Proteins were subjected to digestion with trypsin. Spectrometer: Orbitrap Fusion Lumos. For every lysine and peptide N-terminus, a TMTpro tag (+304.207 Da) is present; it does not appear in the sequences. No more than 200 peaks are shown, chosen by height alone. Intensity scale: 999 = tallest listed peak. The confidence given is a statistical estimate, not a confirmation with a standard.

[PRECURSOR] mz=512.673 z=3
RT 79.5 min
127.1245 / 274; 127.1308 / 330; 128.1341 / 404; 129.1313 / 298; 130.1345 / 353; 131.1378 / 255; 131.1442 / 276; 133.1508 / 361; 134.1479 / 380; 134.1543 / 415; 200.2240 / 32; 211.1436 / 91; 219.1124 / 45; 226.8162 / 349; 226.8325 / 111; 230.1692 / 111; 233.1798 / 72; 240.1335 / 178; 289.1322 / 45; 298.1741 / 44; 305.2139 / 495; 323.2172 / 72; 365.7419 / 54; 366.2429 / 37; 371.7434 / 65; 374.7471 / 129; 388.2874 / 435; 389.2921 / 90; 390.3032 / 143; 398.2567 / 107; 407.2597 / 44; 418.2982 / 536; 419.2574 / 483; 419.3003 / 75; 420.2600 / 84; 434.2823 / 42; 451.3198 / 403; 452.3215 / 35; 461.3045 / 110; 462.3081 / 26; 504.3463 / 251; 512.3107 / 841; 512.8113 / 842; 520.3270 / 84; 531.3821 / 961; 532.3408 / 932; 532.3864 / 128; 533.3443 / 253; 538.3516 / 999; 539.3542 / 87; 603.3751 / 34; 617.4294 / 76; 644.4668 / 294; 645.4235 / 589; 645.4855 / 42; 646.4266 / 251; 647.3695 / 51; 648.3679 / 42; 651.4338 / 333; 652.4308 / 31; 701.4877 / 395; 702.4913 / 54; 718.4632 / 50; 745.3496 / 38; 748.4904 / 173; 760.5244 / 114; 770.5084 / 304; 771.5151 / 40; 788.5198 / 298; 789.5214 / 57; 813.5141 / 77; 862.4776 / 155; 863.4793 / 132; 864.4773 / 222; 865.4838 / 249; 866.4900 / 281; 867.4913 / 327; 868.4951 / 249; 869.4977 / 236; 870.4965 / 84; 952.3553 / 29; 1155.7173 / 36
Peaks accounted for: 451.3198 is y1 +K, 538.3516 is y2 +S, 651.4338 is y3 +L, 748.4904 is y4 +P, 374.7471 is y4 2+, 418.2982 is b1 +I, 531.3821 is b2 +L, 644.4668 is b3 +I, 701.4877 is b4 +G, 788.5198 is b5 +S, 365.7419 is y4-H2O 2+, 770.5084 is b5-H2O, 390.3032 is a1, 760.5244 is a5, 211.1436 is int(PL), 298.1741 is int(SPL), 305.2139 is intact tag, 127.1245 is tag reporter, 127.1308 is tag reporter, 128.1341 is tag reporter, 129.1313 is tag reporter, 130.1345 is tag reporter, 131.1378 is tag reporter, 131.1442 is tag reporter, 133.1508 is tag reporter, 134.1479 is tag reporter, 134.1543 is tag reporter, 366.2429 is y4-H2O 2+ 13C, 419.3003 is b1 13C, 452.3215 is y1 13C, 532.3864 is b2 13C, 539.3542 is y2 13C, 702.4913 is b4 13C, 771.5151 is b5-H2O 13C, 789.5214 is b5 13C
Peptide: ILIGSPLSK (confidence 0.99)
PTMs: only the fixed ones | Elemental formula: C59[13C]14H128N12[15N]4O18 | Explained intensity: 52% | Cleavages seen: 8 of 8 | Order not fixed by the main ion series: none